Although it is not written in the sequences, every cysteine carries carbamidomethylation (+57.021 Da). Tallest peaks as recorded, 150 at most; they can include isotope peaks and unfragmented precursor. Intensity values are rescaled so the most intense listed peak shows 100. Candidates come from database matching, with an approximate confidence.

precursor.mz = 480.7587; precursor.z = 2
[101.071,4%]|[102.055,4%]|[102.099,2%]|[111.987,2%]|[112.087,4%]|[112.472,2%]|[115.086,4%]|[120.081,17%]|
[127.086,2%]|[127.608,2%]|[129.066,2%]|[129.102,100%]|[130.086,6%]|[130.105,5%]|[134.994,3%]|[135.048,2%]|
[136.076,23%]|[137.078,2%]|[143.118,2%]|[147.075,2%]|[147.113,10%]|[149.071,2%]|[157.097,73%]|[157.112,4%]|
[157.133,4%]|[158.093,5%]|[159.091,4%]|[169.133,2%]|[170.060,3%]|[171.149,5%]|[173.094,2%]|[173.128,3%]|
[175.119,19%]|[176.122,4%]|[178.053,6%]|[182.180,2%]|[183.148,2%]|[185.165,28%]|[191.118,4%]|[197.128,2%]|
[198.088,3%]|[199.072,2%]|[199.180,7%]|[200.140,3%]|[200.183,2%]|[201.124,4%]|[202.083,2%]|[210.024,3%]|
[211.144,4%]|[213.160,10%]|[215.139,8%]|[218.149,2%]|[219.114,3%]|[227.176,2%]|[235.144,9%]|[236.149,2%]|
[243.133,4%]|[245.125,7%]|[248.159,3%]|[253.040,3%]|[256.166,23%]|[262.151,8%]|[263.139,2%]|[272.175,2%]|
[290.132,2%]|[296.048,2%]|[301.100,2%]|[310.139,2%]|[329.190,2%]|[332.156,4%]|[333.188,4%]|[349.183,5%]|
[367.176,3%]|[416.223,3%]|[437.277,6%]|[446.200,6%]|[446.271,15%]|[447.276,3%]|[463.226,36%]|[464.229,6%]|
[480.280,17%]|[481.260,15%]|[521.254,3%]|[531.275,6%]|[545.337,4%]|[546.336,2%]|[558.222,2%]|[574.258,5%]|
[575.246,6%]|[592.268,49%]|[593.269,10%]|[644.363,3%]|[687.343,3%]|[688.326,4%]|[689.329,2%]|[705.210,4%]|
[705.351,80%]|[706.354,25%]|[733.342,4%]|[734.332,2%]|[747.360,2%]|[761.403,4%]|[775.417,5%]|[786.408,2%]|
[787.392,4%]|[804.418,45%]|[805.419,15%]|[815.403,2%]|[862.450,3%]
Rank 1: [Carbamyl]-IVLENSSR
How sure: high
Other contenders: none
PTMs: carbamylation on the N-terminus | Chemical formula: C39H69N13O15 | Calculated monoisotopic mass: 959.5036 Da | Explained intensity: 66% | Precursor neutral mass: 959.503 Da | Residues whose order the peaks leave open: none
Explained peaks: y1+ 175.119 | y2+ 262.151 | y3+ 349.183 | y4+ 463.226 | y5+ 592.268 | y6+ 705.351 | y7+ 804.418 | b1+ 157.097 | b2+ 256.166 | y1-NH3+ 158.093 | y2-NH3+ 245.125 | y3-NH3+ 332.156 | y4-NH3+ 446.200 | y5-H2O+ 574.258 | y5-NH3+ 575.246 | y6-H2O+ 687.343 | y6-NH3+ 688.326 | y7-NH3+ 787.392 | a1+ 129.102 | int. VL-CO 185.165 | int. NS 202.083 | int. VL 213.160 | int. LE-CO 215.139 | int. LE 243.133 | Imm-E 102.055 | Imm-R-NH3 112.087 | a1+ iso1 130.105 | y1+ iso1 176.122 | y4+ iso1 464.229 | y5+ iso1 593.269 | y6-NH3+ iso1 689.329 | y6+ iso1 706.354 | y7+ iso1 805.419

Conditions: Organism(s): Homo sapiens. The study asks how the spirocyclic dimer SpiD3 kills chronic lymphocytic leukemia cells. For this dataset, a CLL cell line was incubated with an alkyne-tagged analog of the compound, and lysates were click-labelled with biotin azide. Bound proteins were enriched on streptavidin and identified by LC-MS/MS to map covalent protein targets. Conditions of this sample: strain: OSU-CLL; material: cells; treatment: alkyne-tagged analog 19; time: 2 h; extract: click-chemistry biotin azide streptavidin pull-down, tryptic digest. Digestion was done with trypsin. Spectra were acquired by HCD fragmentation; the instrument was Orbitrap Fusion Lumos.